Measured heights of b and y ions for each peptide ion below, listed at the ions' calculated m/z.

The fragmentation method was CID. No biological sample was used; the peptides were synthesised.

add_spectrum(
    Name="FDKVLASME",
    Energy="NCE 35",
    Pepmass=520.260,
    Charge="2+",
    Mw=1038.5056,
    mz=[148.060,263.103,279.101,302.179,366.133,381.213,389.212,391.198,437.170,446.726,446.733,490.266,550.254,603.350,649.323,674.387,761.419,777.417,892.444,892.460],
    i=[5,11,40,1,37,2,1,9,71,15,15,17,19,100,11,84,45,25,74,74],
    assignment=["y1+","b2+","y2+","b5++","y3+","b7++","y7++","b3+","y4+","y8++","b8++","b4+","y5+","b5+","y6+","b6+","b7+","y7+","y8+","b8+"]
)

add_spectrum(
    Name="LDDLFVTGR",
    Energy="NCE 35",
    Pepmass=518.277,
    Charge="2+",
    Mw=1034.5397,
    mz=[175.119,229.118,232.140,290.166,333.188,344.145,404.222,432.257,457.229,579.325,604.298,692.409,703.366,804.414,807.436,861.435,922.463],
    i=[1,13,10,1,46,28,1,76,34,100,37,14,23,7,38,1,5],
    assignment=["y1+","b2+","y2+","y5++","y3+","b3+","y7++","y4+","b4+","y5+","b5+","y6+","b6+","b7+","y7+","b8+","y8+"]
)

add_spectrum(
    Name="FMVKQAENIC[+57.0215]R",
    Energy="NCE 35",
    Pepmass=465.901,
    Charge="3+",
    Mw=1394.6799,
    mz=[168.078,175.119,224.620,279.116,281.642,317.673,335.150,346.163,353.191,378.185,381.682,417.713,445.711,448.234,474.734,506.280,509.759,531.276,559.293,562.277,611.291,624.813,634.338,691.319,705.375,762.356,834.418,890.415,948.461,1061.545],
    i=[1,1,1,12,1,1,8,1,1,2,1,5,1,5,2,1,12,2,100,12,1,12,1,1,1,1,2,1,1,1],
    assignment=["y2++","y1+","y3++","b2+","y4++","b5++","y2+","y5++","b6++","b3+","y6++","b7++","y7++","y3+","b8++","b4+","y8++","b9++","y9++","y4+","b10++","y10++","b5+","y5+","b6+","y6+","b7+","y7+","b8+","b9+"]
)

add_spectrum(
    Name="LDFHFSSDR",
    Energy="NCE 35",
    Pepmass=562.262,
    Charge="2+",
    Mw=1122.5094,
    mz=[175.119,229.118,257.126,290.146,306.143,374.672,376.187,377.178,448.206,464.210,475.206,505.720,513.246,611.278,660.314,747.346,748.337,834.378,895.406,949.405,1010.433],
    i=[4,2,3,1,1,25,2,4,100,29,1,18,15,64,16,2,16,1,6,9,2],
    assignment=["y1+","b2+","b4++","y2+","y5++","y6++","b3+","y3+","y7++","y4+","b8++","y8++","b4+","y5+","b5+","b6+","y6+","b7+","y7+","b8+","y8+"]
)

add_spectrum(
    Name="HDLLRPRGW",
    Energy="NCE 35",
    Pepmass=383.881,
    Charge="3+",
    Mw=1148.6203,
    mz=[127.050,183.592,205.097,240.134,253.093,258.140,262.119,318.185,366.177,392.732,418.220,444.762,449.275,479.261,506.788,515.273,635.362,732.415,784.458],
    i=[1,1,4,1,12,2,2,10,16,3,1,2,47,4,100,10,1,1,1],
    assignment=["b2++","b3++","y1+","b4++","b2+","y4++","y2+","b5++","b3+","y6++","y3+","b7++","y7++","b4+","y8++","y4+","b5+","b6+","y6+"]
)